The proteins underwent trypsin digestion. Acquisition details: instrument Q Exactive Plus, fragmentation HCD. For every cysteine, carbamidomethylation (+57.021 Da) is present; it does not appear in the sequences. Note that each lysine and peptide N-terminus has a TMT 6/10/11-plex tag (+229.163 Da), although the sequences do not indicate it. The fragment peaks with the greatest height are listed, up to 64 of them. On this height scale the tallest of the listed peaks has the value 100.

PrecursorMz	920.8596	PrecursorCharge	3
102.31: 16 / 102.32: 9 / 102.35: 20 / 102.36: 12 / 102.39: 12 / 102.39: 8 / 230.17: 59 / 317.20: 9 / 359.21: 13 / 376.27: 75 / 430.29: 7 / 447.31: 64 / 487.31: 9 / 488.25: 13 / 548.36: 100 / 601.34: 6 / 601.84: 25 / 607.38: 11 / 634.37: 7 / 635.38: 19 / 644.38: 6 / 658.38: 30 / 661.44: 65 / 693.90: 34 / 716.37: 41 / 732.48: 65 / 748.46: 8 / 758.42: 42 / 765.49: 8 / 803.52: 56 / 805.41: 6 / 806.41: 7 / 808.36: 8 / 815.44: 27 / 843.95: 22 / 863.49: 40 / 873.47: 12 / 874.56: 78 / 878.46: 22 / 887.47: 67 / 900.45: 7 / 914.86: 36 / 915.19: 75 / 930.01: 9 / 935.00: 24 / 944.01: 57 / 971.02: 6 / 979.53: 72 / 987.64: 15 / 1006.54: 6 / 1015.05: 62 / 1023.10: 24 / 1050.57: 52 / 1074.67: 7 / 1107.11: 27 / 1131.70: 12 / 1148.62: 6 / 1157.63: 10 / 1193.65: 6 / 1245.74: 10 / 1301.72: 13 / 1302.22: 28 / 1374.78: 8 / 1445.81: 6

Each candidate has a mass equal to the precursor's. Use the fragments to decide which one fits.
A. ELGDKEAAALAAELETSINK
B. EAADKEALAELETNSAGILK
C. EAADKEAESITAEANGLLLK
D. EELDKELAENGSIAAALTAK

Choice D, EELDKELAENGSIAAALTAK.

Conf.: 0.99
Peak assignments:
* 376.27 = y1
* 447.31 = y2
* 548.36 = y3
* 661.44 = y4
* 732.48 = y5
* 803.52 = y6
* 874.56 = y7
* 987.64 = y8
* 1074.67 = y9
* 1131.70 = y10
* 1245.74 = y11
* 1374.78 = y12
* 1445.81 = y13
* 1023.10 = y16^2
* 359.21 = b1
* 488.25 = b2
* 601.34 = b3
* 716.37 = b4
* 601.84 = b6^2
* 658.38 = b7^2
* 693.90 = b8^2
* 758.42 = b9^2
* 815.44 = b10^2
* 843.95 = b11^2
* 887.47 = b12^2
* 944.01 = b13^2
* 979.53 = b14^2
* 1015.05 = b15^2
* 1050.57 = b16^2
* 1107.11 = b17^2
* 1157.63 = b18^2
* 430.29 = y2-NH3
* 878.46 = b12-H2O^2
* 935.00 = b13-H2O^2
* 971.02 = b14-NH3^2
* 1006.54 = b15-NH3^2
* 1148.62 = b18-H2O^2
* 914.86 = precursor-H2O^3
* 915.19 = precursor-NH3^3
* 487.31 = internal KE
* 230.17 = cleaved tag